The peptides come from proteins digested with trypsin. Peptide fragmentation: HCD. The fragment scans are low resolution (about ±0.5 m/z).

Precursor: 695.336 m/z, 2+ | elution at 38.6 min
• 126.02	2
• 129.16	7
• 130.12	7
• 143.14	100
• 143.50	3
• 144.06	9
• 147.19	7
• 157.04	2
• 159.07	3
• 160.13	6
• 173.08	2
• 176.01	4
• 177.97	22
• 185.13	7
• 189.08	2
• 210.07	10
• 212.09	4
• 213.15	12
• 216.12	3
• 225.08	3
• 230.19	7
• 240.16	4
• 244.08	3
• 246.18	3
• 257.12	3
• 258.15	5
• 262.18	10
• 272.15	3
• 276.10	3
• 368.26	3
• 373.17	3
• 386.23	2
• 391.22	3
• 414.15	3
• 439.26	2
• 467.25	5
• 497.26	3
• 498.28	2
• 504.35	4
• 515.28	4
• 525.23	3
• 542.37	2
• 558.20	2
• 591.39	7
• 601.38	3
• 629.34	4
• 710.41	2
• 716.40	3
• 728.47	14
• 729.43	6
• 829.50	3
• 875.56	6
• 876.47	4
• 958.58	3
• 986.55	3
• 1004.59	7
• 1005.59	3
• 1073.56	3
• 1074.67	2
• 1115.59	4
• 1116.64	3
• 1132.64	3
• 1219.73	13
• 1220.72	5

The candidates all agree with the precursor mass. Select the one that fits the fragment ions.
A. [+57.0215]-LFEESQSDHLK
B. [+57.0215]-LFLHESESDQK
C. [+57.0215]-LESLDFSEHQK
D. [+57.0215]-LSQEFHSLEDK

D
Matches (b and y ions) = 2 for A, 4 for B, 4 for C and 13 for D.

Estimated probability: 0.85
Matched peaks: {"129.16": "y1-18", "143.14": "a1", "147.19": "y1", "230.19": "a2", "240.16": "b2-18", "258.15": "b2", "262.18": "y2", "368.26": "b3-18", "373.17": "y3-18", "386.23": "b3", "391.22": "y3", "497.26": "b4-18", "504.35": "y4", "515.28": "b4", "591.39": "y5", "710.41": "y6-18", "728.47": "y6", "729.43": "y6 13C", "875.56": "y7", "876.47": "y7 13C", "986.55": "y8-18", "1004.59": "y8", "1005.59": "y8 13C", "1115.59": "y9-17", "1116.64": "y9-17 13C", "1132.64": "y9", "1219.73": "y10", "1220.72": "y10 13C"}